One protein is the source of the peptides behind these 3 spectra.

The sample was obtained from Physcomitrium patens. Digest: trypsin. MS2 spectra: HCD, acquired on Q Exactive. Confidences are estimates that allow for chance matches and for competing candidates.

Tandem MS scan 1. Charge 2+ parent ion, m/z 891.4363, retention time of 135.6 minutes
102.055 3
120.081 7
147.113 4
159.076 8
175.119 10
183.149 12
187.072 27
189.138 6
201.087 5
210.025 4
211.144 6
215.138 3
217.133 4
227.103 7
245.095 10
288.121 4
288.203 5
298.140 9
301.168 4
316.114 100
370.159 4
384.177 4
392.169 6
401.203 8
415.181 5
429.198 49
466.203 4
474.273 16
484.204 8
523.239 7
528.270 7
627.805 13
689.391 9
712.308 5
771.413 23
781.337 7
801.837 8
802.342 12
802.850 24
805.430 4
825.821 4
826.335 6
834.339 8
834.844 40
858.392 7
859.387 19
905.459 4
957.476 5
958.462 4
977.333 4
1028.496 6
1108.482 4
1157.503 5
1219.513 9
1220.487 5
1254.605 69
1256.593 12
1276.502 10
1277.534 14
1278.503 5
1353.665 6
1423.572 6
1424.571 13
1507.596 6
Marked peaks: 147.113 y1 +K, 474.273 y4 +PMV, 771.413 y7 +PEA, 957.476 y9 +GE, 1028.496 y10 +A, 1254.605 y12 +PE, 627.805 y12++, 1353.665 y13 +V, 187.072 b2 +DA, 316.114 b3 +E, 429.198 b4 +I, 528.270 b5 +V, 159.076 a2, 288.121 a3, 401.203 a4, 201.087 AE internal, 227.103 PE internal, 298.140 PEA internal, 484.204 PEAGE internal, 102.055 E immonium
Proposed peptides:
1) DAEIVPEAGEPEAPMVK (confidence 99%)

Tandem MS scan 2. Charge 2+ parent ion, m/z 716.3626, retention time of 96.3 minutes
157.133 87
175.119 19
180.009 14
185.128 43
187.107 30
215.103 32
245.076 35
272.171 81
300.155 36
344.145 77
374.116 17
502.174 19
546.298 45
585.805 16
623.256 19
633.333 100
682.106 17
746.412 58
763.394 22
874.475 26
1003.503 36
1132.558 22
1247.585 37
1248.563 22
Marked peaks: 175.119 y1 +R, 546.298 y6, 633.333 y7 +S, 746.412 y8 +L, 874.475 y9 +Q, 1132.558 y11 +EE, 1247.585 y12 +D, 185.128 b2 +AI, 300.155 b3 +D, 157.133 a2, 245.076 DE internal, 374.116 DEE internal, 502.174 DEEQ internal
Proposed peptides:
1) AIDEEQLSGGSGLR (confidence 90%)

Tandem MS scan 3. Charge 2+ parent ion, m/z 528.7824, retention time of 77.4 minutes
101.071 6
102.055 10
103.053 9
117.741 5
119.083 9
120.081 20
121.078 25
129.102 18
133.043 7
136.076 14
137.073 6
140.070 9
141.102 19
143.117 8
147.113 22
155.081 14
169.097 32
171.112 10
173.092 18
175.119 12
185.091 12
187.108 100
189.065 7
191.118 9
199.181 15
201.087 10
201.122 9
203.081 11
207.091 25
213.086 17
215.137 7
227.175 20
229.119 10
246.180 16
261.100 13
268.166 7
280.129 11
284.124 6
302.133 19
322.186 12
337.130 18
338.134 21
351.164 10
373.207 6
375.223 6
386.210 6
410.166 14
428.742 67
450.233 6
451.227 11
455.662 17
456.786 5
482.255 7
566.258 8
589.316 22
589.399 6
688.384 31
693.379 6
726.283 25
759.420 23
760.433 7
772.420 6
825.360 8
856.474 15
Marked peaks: 147.113 y1 +K, 246.180 y2 +V, 375.223 y3 +E, 589.316 y5 +VD, 688.384 y6 +V, 759.420 y7 +A, 856.474 y8 +P, 428.742 y8++, 201.087 b2 +EA, 129.102 y1-H2O, 280.129 b3-H2O, 351.164 b4-H2O, 450.233 b5-H2O, 102.055 a1, 173.092 a2, 268.166 PAV internal
Proposed peptides:
1) EAPAVVDEVK (confidence 99%)

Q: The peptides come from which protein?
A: Uncharacterized protein (LOC112274277, A0A2K1IR35).